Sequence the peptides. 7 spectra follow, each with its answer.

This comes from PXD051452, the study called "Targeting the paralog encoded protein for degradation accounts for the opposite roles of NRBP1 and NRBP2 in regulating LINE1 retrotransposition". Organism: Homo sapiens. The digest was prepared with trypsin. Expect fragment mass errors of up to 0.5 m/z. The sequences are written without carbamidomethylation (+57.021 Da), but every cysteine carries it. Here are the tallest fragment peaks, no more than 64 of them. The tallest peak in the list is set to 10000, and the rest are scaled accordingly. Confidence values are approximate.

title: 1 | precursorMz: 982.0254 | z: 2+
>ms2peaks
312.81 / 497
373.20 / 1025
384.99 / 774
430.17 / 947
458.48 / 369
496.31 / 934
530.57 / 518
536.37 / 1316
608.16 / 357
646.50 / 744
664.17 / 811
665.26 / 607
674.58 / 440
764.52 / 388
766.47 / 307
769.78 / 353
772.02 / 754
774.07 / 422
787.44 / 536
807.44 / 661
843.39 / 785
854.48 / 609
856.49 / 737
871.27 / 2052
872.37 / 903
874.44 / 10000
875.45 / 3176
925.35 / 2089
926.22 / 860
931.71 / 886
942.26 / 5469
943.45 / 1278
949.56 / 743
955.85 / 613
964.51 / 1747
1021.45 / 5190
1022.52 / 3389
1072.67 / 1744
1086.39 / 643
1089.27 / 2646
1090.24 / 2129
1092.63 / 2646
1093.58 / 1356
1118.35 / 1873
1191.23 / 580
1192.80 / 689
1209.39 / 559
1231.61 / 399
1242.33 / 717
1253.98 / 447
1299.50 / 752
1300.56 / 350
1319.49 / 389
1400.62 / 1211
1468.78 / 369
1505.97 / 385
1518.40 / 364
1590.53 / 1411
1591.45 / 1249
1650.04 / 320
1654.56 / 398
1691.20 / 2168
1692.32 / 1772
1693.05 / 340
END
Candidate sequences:
- [Acetyl]-LGAVFNQVAFPLQYTPR (prob. 0.90)
Modifications: acetylation on the N-terminus; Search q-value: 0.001; Organism: Homo sapiens
Interpreted peaks: 874.44 is y7, 942.26 is b9, 1021.45 is y8, 1022.52 is y8 iso1, 875.45 is y7 iso1, 1089.27 is b10, 1092.63 is y9, 1090.24 is b10 iso1, 925.35 is b9-NH3, 871.27 is b8, 1072.67 is b10-NH3, 1590.53 is b14, 1093.58 is y9 iso1, 536.37 is y4, 943.45 is b9 iso1, 1591.45 is b14 iso1, 373.20 is y3, 872.37 is b8 iso1, 926.22 is b9-NH3 iso1, 664.17 is y5, 843.39 is a8, 1299.50 is b12, 856.49 is y7-H2O, 854.48 is b8-NH3, 1319.49 is y11, 1300.56 is b12 iso1

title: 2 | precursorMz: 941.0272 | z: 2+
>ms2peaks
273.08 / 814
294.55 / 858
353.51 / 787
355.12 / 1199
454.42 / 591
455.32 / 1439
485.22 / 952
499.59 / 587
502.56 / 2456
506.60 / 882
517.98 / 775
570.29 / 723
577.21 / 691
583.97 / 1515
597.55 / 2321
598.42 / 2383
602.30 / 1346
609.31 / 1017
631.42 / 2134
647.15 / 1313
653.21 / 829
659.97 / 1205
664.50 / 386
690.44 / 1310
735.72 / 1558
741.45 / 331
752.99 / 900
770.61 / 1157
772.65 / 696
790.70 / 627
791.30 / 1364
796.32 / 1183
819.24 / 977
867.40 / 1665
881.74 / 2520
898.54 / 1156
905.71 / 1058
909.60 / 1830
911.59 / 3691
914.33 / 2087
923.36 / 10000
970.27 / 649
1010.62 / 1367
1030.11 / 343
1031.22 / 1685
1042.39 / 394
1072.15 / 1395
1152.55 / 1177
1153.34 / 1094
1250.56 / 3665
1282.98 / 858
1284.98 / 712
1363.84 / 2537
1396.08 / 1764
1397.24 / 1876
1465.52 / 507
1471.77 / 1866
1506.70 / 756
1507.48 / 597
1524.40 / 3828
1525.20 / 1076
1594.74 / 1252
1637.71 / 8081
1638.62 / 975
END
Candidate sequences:
- [Delta:H(2)C(2)]-NITYLPAGQSVLLQLPQ (prob. 0.90)
Modifications: an acetaldehyde adduct on the N-terminus; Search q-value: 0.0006; Organism: Homo sapiens
Interpreted peaks: 1637.71 is b15, 1250.56 is y12, 1363.84 is y13, 598.42 is y5, 631.42 is b5, 355.12 is b3, 1152.55 is b11-H2O, 1638.62 is b15 iso1, 485.22 is y4, 1506.70 is b14-H2O

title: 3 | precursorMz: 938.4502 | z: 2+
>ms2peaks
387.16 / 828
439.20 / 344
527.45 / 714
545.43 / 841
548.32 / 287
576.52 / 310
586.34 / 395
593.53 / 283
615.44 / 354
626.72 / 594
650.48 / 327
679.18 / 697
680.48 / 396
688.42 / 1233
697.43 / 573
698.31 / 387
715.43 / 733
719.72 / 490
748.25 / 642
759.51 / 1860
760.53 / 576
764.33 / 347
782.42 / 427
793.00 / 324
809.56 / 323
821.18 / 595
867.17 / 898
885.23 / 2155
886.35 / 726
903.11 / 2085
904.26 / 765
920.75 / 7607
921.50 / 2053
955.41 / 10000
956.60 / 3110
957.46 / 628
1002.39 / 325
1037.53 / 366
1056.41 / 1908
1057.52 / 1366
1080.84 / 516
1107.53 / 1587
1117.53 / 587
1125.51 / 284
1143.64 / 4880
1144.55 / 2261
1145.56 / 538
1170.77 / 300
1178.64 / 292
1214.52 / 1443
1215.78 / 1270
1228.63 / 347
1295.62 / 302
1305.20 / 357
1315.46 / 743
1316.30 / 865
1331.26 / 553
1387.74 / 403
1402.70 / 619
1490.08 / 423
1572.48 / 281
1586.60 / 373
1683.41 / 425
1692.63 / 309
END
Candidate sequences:
- SPSDSSTASTPVAE[Methyl]QIER (prob. 0.90)
Modifications: methylation on E14; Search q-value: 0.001; Organism: Homo sapiens
Interpreted peaks: 955.41 is y8, 1143.64 is y10, 956.60 is y8 iso1, 1144.55 is y10 iso1, 1056.41 is y9, 759.51 is y6, 1214.52 is y11, 1057.52 is y9 iso1, 688.42 is y5, 545.43 is y4, 387.16 is b4, 715.43 is b8-H2O, 527.45 is y4-H2O, 1402.70 is y13, 1117.53 is b12, 760.53 is y6 iso1, 1125.51 is y10-H2O

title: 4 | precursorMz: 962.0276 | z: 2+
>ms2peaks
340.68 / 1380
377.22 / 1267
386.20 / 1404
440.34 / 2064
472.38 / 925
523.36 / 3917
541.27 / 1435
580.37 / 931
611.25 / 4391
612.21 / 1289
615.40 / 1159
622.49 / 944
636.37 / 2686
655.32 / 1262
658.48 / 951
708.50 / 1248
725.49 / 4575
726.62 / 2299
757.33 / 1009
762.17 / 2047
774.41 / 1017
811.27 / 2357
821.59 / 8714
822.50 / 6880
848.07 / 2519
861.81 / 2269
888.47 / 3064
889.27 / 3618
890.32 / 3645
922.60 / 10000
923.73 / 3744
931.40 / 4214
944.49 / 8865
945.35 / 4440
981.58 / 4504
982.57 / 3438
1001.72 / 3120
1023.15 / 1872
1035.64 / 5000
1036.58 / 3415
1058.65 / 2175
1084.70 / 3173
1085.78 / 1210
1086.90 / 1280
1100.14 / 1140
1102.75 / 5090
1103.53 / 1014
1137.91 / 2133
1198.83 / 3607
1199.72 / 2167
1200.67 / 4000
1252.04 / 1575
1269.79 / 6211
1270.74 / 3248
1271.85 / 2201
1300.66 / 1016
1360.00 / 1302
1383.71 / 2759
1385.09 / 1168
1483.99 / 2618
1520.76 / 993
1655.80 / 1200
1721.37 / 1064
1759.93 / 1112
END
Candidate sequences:
- [Delta:H(2)C(2)]-IYHTIAYLTPLPQPNR (prob. 0.85)
Modifications: an acetaldehyde adduct on the N-terminus; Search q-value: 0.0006; Organism: Homo sapiens
Interpreted peaks: 922.60 is y8, 821.59 is y7, 1269.79 is y11, 1102.75 is b9, 1035.64 is y9, 725.49 is b6, 611.25 is y5, 523.36 is b4-H2O, 923.73 is y8 iso1, 1198.83 is y10, 1036.58 is y9 iso1, 1270.74 is y11 iso1, 1084.70 is b9-H2O, 1001.72 is b8, 888.47 is b7, 636.37 is b5-H2O, 1483.99 is y13, 811.27 is y14(2+), 726.62 is b6 iso1, 440.34 is b3, 541.27 is b4, 386.20 is y3, 612.21 is y5 iso1, 1085.78 is b9-H2O iso1, 1520.76 is b13-NH3

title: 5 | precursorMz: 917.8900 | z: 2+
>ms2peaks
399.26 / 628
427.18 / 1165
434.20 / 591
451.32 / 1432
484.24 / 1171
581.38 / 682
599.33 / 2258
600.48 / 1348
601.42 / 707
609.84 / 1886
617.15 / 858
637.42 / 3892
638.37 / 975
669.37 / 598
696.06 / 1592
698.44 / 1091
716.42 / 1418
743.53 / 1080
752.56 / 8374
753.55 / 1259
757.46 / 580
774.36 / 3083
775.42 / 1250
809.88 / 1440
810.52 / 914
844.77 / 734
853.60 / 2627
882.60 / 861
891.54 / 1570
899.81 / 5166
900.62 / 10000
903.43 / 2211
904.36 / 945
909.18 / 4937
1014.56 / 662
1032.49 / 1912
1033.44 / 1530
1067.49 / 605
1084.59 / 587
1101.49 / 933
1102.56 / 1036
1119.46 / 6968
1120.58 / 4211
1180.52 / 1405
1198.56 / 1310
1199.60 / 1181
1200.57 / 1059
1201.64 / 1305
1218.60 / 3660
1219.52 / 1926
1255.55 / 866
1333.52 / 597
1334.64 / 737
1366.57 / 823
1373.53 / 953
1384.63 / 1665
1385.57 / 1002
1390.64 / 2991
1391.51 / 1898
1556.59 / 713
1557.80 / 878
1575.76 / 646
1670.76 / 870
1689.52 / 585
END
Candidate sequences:
- ESDLGDVSEEHGEW[Trp->Kynurenin]NK (prob. 0.90)
Modifications: oxidation to kynurenine on W14; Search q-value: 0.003; Organism: Homo sapiens
Interpreted peaks: 752.56 is y13(2+), 1119.46 is y9, 909.18 is p-H2O(2+), 1120.58 is y9 iso1, 637.42 is y5, 1218.60 is y10, 774.36 is y6, 1390.64 is y12, 853.60 is y15(2+), 599.33 is b6-H2O, 903.43 is y7, 1219.52 is y10 iso1, 1032.49 is y8, 1391.51 is y12 iso1, 609.84 is y10(2+), 1384.63 is b13, 696.06 is y12(2+), 1033.44 is y8 iso1, 809.88 is y14(2+), 451.32 is y3, 716.42 is b7, 1180.52 is b11-H2O, 1198.56 is b11, 1201.64 is y10-NH3, 775.42 is y6 iso1, 1199.60 is b11 iso1, 484.24 is b5-H2O, 427.18 is b4-H2O, 698.44 is b7-H2O, 743.53 is y13-H2O(2+), 1102.56 is y9-NH3, 1385.57 is b13 iso1, 638.37 is y5 iso1, 1373.53 is y12-NH3, 904.36 is y7 iso1, 1101.49 is y9-H2O, 1670.76 is b15-H2O, 1255.55 is b12, 617.15 is b6, 1366.57 is b13-H2O, 1556.59 is b14-H2O, 1014.56 is y8-H2O, 1333.52 is y11, 434.20 is y3-NH3, 757.46 is y6-NH3

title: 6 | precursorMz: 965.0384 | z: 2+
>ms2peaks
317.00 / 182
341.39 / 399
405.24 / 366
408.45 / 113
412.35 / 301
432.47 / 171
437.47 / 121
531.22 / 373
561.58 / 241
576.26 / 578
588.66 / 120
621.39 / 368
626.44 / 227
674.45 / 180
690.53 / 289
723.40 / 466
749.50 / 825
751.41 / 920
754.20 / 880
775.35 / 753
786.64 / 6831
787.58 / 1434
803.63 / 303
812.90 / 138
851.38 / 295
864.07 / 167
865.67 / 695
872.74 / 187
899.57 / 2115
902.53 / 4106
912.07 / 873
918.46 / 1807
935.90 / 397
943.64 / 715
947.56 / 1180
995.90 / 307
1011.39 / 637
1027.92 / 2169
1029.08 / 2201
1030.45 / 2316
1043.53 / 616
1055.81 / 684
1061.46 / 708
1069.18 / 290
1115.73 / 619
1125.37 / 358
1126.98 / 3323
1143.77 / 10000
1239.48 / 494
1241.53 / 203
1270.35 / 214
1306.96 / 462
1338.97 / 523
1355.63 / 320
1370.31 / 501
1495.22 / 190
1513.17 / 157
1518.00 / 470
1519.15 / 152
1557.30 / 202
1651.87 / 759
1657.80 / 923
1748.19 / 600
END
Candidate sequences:
- [Delta:H(2)C(2)]-SNLAYDIVQLPTGLTGIK (prob. 0.90)
Modifications: an acetaldehyde adduct on the N-terminus; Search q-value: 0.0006; Organism: Homo sapiens
Interpreted peaks: 1143.77 is b10, 786.64 is y8, 902.53 is b8, 1126.98 is y11, 1030.45 is b9, 1027.92 is y10, 899.57 is y9, 787.58 is y8 iso1, 1651.87 is b16-H2O, 1115.73 is a10, 1518.00 is y14, 341.39 is b3, 803.63 is b7, 412.35 is b4, 690.53 is b6, 1519.15 is y14 iso1, 588.66 is y6

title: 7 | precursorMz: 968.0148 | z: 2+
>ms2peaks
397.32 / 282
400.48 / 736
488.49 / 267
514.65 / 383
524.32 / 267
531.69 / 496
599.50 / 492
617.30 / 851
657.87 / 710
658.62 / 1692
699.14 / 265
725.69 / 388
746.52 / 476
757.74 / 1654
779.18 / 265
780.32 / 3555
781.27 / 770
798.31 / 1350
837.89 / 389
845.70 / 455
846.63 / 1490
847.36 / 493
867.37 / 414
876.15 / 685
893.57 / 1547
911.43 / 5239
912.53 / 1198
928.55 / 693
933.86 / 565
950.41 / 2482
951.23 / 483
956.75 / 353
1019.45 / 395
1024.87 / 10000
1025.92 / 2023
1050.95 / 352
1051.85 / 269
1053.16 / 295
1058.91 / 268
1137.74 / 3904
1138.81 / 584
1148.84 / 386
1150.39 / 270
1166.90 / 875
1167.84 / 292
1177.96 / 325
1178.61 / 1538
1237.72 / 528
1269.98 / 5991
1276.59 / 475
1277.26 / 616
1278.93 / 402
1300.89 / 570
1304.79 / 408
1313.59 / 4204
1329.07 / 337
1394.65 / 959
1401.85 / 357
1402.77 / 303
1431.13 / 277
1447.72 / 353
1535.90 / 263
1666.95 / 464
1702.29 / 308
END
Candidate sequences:
- [Delta:H(2)C(2)]-AYDGTTYLPGIVGLNNIK (prob. 0.85)
Modifications: an acetaldehyde adduct on the N-terminus; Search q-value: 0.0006; Organism: Homo sapiens
Interpreted peaks: 1024.87 is y10, 911.43 is b8, 1137.74 is y11, 780.32 is b7-H2O or y15(2+), 1025.92 is y10 iso1, 658.62 is y6, 757.74 is y7, 893.57 is b8-H2O, 1178.61 is b11, 798.31 is b7, 912.53 is b8 iso1, 617.30 is b6-H2O, 1138.81 is y11 iso1, 1300.89 is y12, 1401.85 is y13, 1447.72 is b14, 1402.77 is y13 iso1, 488.49 is y4